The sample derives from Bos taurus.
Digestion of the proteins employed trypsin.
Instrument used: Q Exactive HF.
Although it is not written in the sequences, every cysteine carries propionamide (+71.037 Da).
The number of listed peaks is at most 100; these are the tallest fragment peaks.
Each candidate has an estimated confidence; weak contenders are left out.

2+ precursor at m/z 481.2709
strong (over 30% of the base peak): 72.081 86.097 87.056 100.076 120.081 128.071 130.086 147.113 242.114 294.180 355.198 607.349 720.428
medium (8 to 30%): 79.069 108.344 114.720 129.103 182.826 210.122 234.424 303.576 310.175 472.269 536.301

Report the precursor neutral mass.
Subtract 1.00728 from the m/z and multiply the result by 2: 960.527 Da.

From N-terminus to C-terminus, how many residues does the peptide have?
Its length is 8 residues.

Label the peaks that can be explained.
immonium V: 72.081
immonium L/I: 86.097
immonium N: 87.056
a1: 100.076
immonium F: 120.081
b1: 128.071
y1-H2O: 129.103
y1-NH3: 130.086
y1: 147.113
b2: 242.114
y2: 294.180
b3: 355.198
p-H2O(2+): 472.269
y4: 536.301
y5: 607.349
y6: 720.428

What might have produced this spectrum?
(+27.99)-VNLAELFK
Match probability: 90%
Other contenders: none